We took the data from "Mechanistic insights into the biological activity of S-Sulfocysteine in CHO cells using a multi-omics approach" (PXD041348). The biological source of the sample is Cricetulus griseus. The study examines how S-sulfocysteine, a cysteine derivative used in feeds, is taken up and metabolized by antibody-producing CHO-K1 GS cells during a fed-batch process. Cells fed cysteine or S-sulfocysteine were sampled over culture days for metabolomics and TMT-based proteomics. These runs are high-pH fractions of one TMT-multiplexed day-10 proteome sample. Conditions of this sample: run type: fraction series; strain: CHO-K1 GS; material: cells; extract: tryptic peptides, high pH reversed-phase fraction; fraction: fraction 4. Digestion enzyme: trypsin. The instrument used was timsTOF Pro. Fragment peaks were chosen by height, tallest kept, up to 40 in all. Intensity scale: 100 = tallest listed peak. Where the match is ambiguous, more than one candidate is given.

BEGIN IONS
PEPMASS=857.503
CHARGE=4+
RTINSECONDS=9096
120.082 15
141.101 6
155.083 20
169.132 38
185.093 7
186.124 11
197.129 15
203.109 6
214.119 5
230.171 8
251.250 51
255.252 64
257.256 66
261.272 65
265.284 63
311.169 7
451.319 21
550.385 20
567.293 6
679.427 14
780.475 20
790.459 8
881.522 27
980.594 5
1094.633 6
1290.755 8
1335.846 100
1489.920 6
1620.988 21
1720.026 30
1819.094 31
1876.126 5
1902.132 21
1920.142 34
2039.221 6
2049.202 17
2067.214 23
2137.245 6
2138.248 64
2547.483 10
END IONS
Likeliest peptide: no reliable match
Precursor neutral mass: 3425.983 Da